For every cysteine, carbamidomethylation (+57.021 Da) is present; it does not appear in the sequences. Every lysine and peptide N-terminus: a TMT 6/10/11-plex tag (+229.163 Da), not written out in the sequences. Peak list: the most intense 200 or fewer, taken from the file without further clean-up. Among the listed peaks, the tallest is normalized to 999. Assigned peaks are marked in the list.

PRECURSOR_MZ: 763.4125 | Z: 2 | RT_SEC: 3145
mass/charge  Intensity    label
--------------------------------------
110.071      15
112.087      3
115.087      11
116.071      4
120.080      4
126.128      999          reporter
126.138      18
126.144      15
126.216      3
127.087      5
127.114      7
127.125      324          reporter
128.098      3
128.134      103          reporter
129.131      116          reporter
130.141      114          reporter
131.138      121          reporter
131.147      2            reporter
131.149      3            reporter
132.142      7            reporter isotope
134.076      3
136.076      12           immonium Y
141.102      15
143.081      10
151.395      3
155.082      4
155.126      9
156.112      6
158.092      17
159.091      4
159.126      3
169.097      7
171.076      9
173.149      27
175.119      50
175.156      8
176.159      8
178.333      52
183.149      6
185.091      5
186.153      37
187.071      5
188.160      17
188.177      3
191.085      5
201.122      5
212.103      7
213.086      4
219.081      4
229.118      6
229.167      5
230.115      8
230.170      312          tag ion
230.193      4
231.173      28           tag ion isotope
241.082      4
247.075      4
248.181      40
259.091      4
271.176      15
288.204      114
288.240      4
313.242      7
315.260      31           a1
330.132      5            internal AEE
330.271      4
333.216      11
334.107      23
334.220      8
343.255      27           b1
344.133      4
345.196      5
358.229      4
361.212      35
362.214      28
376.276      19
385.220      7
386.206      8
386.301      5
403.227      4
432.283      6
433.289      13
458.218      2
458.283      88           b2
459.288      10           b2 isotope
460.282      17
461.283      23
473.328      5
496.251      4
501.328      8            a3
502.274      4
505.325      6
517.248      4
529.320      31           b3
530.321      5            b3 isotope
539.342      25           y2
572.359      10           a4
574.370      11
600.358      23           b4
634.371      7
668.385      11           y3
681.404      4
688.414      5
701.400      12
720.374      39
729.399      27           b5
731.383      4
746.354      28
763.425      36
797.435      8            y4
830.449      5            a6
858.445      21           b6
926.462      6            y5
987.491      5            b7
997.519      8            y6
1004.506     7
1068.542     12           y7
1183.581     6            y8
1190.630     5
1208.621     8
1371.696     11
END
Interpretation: IDAAEEEKY [99%]
Mods: only the fixed ones; Share of listed intensity explained: 70%; Backbone bonds with an ion: 7 of 8; Protein: Troponin I, fast skeletal muscle (TNNI2, P48788); Termini: one end was not made by the enzyme

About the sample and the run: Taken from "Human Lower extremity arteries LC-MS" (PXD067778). The biological source of the sample is Homo sapiens. Lower extremity artery tissue from amputations; proteins digested and TMT6-labelled, pooled, analysed by LC-MS/MS on a TripleTOF 5600 with a 95 min gradient, two repeat injections. Conditions of this sample: material: lower extremity artery. enzyme=trypsin. Mass spectrometer TripleTOF 5600, fragmentation HCD.